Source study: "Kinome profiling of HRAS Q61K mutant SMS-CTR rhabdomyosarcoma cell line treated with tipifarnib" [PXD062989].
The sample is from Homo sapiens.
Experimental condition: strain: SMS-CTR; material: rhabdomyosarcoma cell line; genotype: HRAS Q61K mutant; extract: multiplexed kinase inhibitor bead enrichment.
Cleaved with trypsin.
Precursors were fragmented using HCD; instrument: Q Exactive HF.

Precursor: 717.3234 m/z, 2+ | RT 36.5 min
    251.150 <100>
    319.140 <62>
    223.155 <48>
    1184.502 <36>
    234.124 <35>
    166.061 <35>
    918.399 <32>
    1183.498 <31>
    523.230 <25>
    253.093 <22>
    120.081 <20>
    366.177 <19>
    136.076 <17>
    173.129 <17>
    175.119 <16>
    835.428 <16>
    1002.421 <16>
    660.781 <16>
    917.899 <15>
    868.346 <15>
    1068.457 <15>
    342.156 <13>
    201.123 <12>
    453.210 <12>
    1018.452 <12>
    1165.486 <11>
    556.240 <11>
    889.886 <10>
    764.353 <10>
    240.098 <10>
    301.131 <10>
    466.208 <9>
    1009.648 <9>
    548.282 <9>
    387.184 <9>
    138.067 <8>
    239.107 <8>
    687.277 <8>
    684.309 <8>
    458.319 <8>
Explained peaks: 319.140 [y2 +HY], 466.208 [y3 +F], 523.230 [y4 +G], 868.346 [y7 +SEE], 1068.457 [y9 +SI], 1183.498 [y10 +D], 660.781 [y11(2+) +H], 251.150 [b2 +LH], 366.177 [b3 +D], 453.210 [b4 +S], 301.131 [y2-H2O], 1165.486 [y10-H2O], 548.282 [b5-H2O], 764.353 [b7-H2O], 223.155 [a2], 173.129 [int. SI-CO], 201.123 [int. SI], 253.093 [int. HD], 342.156 [int. GFH], 120.081 [imm(F)], 136.076 [imm(Y)], 1184.502 [y10 13C]
Peptide call: LHDSISEEGFHY
Confidence: 0.99
Modifications: none
Elemental formula: C64H88N16O22
Monoisotopic mass: 1432.6259 Da
Bond coverage: 8 of 11
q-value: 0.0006
Neutral mass: 1432.632 Da
Specificity: one end was not made by the enzyme
Stretches of unproven order: S6-E8, H11-Y12